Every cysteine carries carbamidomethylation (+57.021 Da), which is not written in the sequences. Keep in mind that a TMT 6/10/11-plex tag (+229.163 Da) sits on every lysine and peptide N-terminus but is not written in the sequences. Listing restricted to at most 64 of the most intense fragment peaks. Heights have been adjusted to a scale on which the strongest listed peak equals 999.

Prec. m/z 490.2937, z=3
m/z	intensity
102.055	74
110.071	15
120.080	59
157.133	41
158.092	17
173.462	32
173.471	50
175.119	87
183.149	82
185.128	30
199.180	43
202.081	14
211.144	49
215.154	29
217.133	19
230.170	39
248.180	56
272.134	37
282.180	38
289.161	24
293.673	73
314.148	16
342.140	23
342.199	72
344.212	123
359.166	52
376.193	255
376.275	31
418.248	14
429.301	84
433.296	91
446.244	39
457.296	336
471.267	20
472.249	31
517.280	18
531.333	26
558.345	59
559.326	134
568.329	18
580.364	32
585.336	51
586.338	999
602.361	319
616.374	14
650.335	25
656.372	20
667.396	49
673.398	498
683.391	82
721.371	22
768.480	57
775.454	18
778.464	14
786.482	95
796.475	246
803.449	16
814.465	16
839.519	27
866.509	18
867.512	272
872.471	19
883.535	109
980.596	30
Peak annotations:
y1	175.119
y2	289.161
y3	376.193
y5	602.361
y6	673.398
y7	786.482
y8	883.535
b1	344.212
b2	457.296
b3	586.338
b4	683.391
b5	796.475
b6	867.512
b7	980.596
y1-NH3	158.092
y2-NH3	272.134
y3-NH3	359.166
y4-H2O	471.267
y4-NH3	472.249
y5-NH3	585.336
y6-NH3	656.372
y8-NH3	866.509
b3-H2O	568.329
b5-H2O	778.464
a2	429.301
a3	558.345
a5	768.480
a6	839.519
internal-LA-CO	157.133
internal-PL-CO	183.149
internal-LA	185.128
internal-SN	202.081
internal-PL	211.144
internal-PLA	282.180
immonium E	102.055
tag ion	230.170
First choice: NIEPLAIISNR
Confidence in the match: 0.99
Mass error: -1.3 ppm | Matched intensity: 81% | Protein's organism: Chaetomium thermophilum | Stretches of unproven order: none

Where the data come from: The biological source of the sample is Thermochaetoides thermophila. Sample details: strain: CGMCC 3.17990; material: mycelium; medium: CCM medium; time: 3 days growth; temperature: 30, 50 and 55 °C mixed in one TMT set; fraction: 18. Proteins were subjected to digestion with trypsin. Instrument used: Q Exactive Plus. Fragmentation used: HCD.